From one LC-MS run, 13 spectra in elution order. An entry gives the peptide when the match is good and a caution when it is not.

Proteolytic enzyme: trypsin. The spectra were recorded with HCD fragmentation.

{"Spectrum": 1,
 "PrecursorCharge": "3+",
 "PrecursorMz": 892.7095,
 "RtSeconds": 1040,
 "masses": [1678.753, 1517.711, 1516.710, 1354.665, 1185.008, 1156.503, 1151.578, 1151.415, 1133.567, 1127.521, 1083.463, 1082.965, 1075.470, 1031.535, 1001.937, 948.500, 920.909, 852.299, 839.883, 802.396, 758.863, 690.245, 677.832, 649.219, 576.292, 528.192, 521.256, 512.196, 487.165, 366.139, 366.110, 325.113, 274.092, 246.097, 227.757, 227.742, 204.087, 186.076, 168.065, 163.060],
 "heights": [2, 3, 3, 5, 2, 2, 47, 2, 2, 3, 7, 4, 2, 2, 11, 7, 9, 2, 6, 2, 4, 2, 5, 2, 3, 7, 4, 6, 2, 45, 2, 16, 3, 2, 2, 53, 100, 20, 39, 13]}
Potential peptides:
#1 ITN[Glycan:HexNAc3Hex6Fuc1]VSDATK	strong
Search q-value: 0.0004; Observed mass: 2675.107 Da
Interpreted peaks:
521.256: y5
802.396: b8
168.065: ox HexNAc-2H2O
186.076: ox HexNAc-H2O
204.087: ox HexNAc
366.139: ox HexHexNAc
512.196: ox HexHexNAcFuc
528.192: ox Hex2HexNAc
576.292: Y1(2+)
677.832: Y2(2+)
758.863: Y3(2+)
839.883: Y4(2+)
920.909: Y5(2+)
948.500: Y0
1151.578: Y1
1354.665: Y2
1516.710: Y3
1678.753: Y4
1517.711: Y3 13C

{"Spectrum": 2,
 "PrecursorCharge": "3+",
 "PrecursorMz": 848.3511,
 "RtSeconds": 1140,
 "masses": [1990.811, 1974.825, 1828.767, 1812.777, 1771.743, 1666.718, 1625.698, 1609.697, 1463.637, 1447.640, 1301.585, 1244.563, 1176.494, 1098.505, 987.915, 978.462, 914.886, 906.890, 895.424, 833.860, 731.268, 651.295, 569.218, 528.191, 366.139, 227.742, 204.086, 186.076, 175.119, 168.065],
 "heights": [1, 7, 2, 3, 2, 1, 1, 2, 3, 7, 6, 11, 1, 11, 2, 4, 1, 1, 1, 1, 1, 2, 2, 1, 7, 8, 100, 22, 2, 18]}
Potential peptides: no confident match
Observed mass: 2542.031 Da

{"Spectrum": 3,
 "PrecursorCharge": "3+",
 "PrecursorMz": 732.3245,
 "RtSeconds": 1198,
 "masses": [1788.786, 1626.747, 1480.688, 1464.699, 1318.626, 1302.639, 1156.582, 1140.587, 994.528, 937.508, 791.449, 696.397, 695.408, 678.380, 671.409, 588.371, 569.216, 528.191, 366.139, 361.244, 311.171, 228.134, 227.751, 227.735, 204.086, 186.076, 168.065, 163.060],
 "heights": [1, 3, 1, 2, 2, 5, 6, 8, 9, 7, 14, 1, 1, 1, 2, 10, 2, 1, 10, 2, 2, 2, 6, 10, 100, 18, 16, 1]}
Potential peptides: unknown
Observed mass: 2193.952 Da

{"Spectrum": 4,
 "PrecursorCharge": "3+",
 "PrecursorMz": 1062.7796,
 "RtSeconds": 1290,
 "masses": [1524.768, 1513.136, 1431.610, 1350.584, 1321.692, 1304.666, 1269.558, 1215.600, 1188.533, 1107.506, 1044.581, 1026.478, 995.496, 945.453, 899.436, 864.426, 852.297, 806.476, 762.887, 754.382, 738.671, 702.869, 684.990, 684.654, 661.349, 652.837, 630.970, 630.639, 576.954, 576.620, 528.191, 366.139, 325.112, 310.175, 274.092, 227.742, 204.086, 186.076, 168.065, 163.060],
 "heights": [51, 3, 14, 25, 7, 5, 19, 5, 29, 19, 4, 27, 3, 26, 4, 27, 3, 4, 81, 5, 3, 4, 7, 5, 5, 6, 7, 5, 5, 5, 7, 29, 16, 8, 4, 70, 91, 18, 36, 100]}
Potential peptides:
#1 YNHTGQVVIYK, glycosylated (about 1865 Da of glycan, composition uncertain)	strong
Observed mass: 3185.317 Da
Interpreted peaks:
310.175: y2
806.476: y7
1044.581: y9
899.436: b8
995.496: b9-NH3
168.065: ox HexNAc-2H2O
186.076: ox HexNAc-H2O
204.086: ox HexNAc
366.139: ox HexHexNAc
528.191: ox Hex2HexNAc
576.620: Y2(3+)
630.639: Y3(3+)
661.349: Y0(2+)
684.654: Y4(3+)
738.671: Y5(3+)
762.887: Y1(2+)
864.426: Y2(2+)
945.453: Y3(2+)
1026.478: Y4(2+)
1107.506: Y5(2+)
1321.692: Y0
1524.768: Y1
576.954: Y2(3+) 13C
630.970: Y3(3+) 13C
684.990: Y4(3+) 13C

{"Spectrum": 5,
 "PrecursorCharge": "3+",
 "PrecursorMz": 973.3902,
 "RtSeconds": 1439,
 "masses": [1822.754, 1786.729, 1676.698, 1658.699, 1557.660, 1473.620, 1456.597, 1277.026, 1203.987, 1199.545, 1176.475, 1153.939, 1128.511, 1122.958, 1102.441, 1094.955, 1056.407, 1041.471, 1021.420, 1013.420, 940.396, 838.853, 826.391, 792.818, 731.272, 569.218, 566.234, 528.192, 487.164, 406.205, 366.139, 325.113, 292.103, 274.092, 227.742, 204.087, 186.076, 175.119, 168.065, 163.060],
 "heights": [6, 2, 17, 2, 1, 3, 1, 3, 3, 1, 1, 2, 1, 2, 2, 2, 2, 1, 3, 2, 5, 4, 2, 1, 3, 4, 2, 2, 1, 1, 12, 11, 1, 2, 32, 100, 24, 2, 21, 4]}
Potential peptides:
#1 C[Carbamidomethyl]NASSQFLC[Carbamidomethyl]SSGR, glycosylated (about 1445 Da of glycan, composition uncertain)	strong
Observed mass: 2917.149 Da
Interpreted peaks:
175.119: y1
406.205: y4
566.234: y5
826.391: y7
1041.471: y9
1128.511: y10
1199.545: y11
168.065: ox HexNAc-2H2O
186.076: ox HexNAc-H2O
204.087: ox HexNAc
366.139: ox HexHexNAc
528.192: ox Hex2HexNAc
838.853: Y1(2+)
940.396: Y2(2+)
1013.420: Y2+Fuc(2+)
1021.420: Y3(2+)
1102.441: Y4(2+)
1473.620: Y0
1676.698: Y1
1822.754: Y1+Fuc

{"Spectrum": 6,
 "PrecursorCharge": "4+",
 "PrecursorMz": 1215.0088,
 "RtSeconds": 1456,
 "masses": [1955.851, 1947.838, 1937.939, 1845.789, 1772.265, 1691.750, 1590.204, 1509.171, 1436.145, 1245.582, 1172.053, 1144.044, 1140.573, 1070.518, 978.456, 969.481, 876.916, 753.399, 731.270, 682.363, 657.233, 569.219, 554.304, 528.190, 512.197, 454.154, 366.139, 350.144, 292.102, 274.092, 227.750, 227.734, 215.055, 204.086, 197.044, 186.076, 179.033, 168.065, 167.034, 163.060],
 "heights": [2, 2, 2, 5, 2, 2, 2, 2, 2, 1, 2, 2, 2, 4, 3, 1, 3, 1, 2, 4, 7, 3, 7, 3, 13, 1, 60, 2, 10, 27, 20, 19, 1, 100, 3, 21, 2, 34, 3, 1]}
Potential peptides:
#1 ALPGGTDN[Glycan:HexNAc6Hex6Fuc1NeuAc2]ASAASAAGAPGPQR with an M+1 precursor	strong
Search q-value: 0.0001; Observed mass: 4856.006 Da (M+1 peak)
Interpreted peaks:
554.304: y5
682.363: y7
753.399: y8
1140.573: y13
876.916: y20(2+)
168.065: ox HexNAc-2H2O
186.076: ox HexNAc-H2O
204.086: ox HexNAc
274.092: ox NeuAc-H2O
292.102: ox NeuAc
366.139: ox HexHexNAc
512.197: ox HexHexNAcFuc
528.190: ox Hex2HexNAc
657.233: ox HexHexNAcNeuAc
1070.518: Y1(2+)
1172.053: Y2(2+)

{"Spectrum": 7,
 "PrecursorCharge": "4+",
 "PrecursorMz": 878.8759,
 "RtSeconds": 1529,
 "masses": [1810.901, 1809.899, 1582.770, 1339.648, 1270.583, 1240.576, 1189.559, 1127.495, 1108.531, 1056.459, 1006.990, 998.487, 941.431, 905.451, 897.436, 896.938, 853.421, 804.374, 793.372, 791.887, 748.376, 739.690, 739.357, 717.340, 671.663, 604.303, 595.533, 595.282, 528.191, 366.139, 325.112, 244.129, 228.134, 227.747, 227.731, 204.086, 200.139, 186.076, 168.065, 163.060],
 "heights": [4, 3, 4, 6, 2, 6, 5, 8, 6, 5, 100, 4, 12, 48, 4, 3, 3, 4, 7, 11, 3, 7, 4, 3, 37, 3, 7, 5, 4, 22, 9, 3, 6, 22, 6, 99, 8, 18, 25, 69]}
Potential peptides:
#1 NISGVVLADHSGSFHNR plus an N-glycan near 1703 Da; its composition is open	strong
Observed mass: 3511.474 Da
Interpreted peaks:
717.340: y6
804.374: y7
941.431: y8
1056.459: y9
1127.495: y10
1240.576: y11
1339.648: y12
748.376: y14(2+)
1582.770: y15
791.887: y15(2+)
228.134: b2
200.139: a2
168.065: ox HexNAc-2H2O
186.076: ox HexNAc-H2O
204.086: ox HexNAc
366.139: ox HexHexNAc
528.191: ox Hex2HexNAc
595.282: Y3(4+)
671.663: Y1(3+)
793.372: Y3(3+)
905.451: Y0(2+)
1006.990: Y1(2+)
1108.531: Y2(2+)
1189.559: Y3(2+)
1270.583: Y4(2+)
1809.899: Y0
244.129: internal-SGV
595.533: Y3(4+) 13C
1810.901: Y0 13C

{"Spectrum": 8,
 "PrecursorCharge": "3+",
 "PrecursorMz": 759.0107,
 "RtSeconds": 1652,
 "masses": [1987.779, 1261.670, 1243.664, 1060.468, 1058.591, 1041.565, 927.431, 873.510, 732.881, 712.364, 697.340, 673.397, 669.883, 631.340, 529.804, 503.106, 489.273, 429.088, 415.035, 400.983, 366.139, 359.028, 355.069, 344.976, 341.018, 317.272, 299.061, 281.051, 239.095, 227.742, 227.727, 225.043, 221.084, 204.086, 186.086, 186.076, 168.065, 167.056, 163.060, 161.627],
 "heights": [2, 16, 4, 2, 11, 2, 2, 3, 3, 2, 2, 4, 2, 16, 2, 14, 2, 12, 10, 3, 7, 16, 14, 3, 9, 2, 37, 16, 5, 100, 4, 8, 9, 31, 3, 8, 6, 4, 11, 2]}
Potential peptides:
#1 N[Glycan:HexNAc2Hex5]ASLAISNLR	strong
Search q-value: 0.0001; Observed mass: 2274.010 Da
Interpreted peaks:
489.273: y4
673.397: y6
873.510: y8
186.086: b2
168.065: ox HexNAc-2H2O
186.076: ox HexNAc-H2O
204.086: ox HexNAc
366.139: ox HexHexNAc
529.804: Y0(2+)
631.340: Y1(2+)
732.881: Y2(2+)
1058.591: Y0
1261.670: Y1

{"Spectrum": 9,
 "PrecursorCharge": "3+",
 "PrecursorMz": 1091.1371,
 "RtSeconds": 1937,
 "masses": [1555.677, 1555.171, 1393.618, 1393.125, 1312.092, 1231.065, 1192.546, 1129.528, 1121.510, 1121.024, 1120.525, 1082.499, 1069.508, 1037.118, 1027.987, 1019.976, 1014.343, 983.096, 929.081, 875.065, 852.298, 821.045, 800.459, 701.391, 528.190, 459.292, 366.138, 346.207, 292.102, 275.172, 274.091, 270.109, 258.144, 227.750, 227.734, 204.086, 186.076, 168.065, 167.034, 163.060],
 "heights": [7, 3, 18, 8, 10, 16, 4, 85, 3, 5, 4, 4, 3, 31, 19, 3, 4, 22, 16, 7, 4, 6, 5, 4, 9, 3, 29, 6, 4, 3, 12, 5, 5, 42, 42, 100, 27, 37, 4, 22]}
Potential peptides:
#1 GPDLSNC[Carbamidomethyl]TSHWVNQLAQK, glycosylated (about 1216 Da of glycan, composition uncertain)	strong
Observed mass: 3270.389 Da
Interpreted peaks:
275.172: y2
346.207: y3
459.292: y4
701.391: y6
800.459: y7
270.109: b3
258.144: y2-NH3
168.065: ox HexNAc-2H2O
186.076: ox HexNAc-H2O
204.086: ox HexNAc
366.138: ox HexHexNAc
528.190: ox Hex2HexNAc
821.045: Y2(3+)
875.065: Y3(3+)
929.081: Y4(3+)
983.096: Y5(3+)
1027.987: Y0(2+)
1129.528: Y1(2+)
1231.065: Y2(2+)
1312.092: Y3(2+)
1393.125: Y4(2+)
1393.618: Y4(2+) 13C

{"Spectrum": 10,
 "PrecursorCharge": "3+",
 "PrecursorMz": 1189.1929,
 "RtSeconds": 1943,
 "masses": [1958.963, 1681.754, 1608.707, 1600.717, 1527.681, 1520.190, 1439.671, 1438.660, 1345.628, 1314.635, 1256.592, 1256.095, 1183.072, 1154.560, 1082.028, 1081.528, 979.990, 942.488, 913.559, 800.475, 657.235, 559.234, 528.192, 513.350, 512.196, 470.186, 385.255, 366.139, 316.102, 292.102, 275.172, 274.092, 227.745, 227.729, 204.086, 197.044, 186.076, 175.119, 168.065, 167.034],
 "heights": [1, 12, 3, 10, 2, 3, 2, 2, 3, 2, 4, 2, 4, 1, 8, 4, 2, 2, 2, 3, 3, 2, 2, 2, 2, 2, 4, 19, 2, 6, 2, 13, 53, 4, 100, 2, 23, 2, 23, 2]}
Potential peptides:
#1 GEGNETNNMVITWKPLR carrying about 1607 Da of N-glycan of unsettled composition	strong
Observed mass: 3564.557 Da
Interpreted peaks:
175.119: y1
385.255: y3
513.350: y4
800.475: y6
913.559: y7
168.065: ox HexNAc-2H2O
186.076: ox HexNAc-H2O
204.086: ox HexNAc
366.139: ox HexHexNAc
512.196: ox HexHexNAcFuc
528.192: ox Hex2HexNAc
979.990: Y0(2+)
1081.528: Y1(2+)
1154.560: Y1+Fuc(2+)
1183.072: Y2(2+)
1256.095: Y2+Fuc(2+)
1958.963: Y0
1082.028: Y1(2+) 13C
1256.592: Y2+Fuc(2+) 13C

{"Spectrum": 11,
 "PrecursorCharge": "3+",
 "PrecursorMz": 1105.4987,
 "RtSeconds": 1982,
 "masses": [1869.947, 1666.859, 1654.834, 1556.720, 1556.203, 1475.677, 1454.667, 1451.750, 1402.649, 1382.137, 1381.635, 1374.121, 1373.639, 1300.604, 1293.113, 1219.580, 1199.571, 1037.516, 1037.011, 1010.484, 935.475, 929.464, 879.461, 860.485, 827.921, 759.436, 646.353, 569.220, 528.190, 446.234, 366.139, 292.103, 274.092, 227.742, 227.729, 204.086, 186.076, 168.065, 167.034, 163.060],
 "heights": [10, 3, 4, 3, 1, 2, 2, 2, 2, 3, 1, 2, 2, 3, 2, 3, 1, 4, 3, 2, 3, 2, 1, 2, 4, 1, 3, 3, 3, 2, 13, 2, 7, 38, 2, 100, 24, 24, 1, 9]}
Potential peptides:
#1 LSLSENYTLSINNAK carrying about 1648 Da of N-glycan of unsettled composition	strong
Observed mass: 3313.474 Da
Interpreted peaks:
446.234: y4
646.353: y6
759.436: y7
860.485: y8
168.065: ox HexNAc-2H2O
186.076: ox HexNAc-H2O
204.086: ox HexNAc
366.139: ox HexHexNAc
528.190: ox Hex2HexNAc
935.475: Y1(2+)
1037.011: Y2(2+)
1666.859: Y0
1869.947: Y1
1037.516: Y2(2+) 13C

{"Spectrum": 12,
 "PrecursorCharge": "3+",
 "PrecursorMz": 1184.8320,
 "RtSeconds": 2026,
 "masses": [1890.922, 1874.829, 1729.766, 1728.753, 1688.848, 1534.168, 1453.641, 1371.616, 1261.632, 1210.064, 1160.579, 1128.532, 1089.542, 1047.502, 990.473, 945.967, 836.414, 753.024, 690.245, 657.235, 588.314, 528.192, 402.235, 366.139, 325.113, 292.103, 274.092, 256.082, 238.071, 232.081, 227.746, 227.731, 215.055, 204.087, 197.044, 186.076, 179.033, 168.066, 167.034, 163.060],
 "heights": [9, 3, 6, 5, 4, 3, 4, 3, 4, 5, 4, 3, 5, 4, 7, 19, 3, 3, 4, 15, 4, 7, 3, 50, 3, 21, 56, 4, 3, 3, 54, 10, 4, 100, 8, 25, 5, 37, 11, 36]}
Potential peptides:
#1 AINQTAVEC[Carbamidomethyl]IWTGPK, glycosylated (about 1865 Da of glycan, composition uncertain)	strong
Observed mass: 3551.474 Da
Interpreted peaks:
402.235: y4
588.314: y5
990.473: y8
1089.542: y9
1160.579: y10
1261.632: y11
168.066: ox HexNAc-2H2O
186.076: ox HexNAc-H2O
204.087: ox HexNAc
366.139: ox HexHexNAc
528.192: ox Hex2HexNAc
945.967: Y1(2+)
1047.502: Y2(2+)
1128.532: Y3(2+)
1890.922: Y1

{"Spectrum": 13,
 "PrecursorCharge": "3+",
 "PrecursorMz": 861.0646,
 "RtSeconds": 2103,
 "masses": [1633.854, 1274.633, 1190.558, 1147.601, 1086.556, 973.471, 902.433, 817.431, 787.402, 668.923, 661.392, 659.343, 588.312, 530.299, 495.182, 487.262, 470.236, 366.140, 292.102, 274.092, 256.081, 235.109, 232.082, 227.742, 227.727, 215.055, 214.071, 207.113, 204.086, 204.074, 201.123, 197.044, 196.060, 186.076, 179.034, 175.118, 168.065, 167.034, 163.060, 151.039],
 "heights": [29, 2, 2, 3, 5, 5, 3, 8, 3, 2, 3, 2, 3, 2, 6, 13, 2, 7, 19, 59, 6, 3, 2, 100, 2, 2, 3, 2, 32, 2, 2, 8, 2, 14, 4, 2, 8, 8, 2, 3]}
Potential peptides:
#1 AYLTVLADQATPTNR with O-linked sugar of composition HexNAc1Hex1NeuAc2 (+947.323 Da) (unlocalised)	strong
Observed mass: 2580.172 Da
Interpreted peaks:
175.118: y1
487.262: y4
588.312: y5
659.343: y6
787.402: y7
902.433: y8
973.471: y9
1086.556: y10
235.109: b2
661.392: b6
1147.601: b11
470.236: y4-NH3
530.299: b5-H2O
207.113: a2
168.065: ox HexNAc-2H2O
186.076: ox HexNAc-H2O
204.086: ox HexNAc
274.092: ox NeuAc-H2O
292.102: ox NeuAc
366.140: ox HexHexNAc
817.431: Y0(2+)
1633.854: Y0
201.123: internal-TV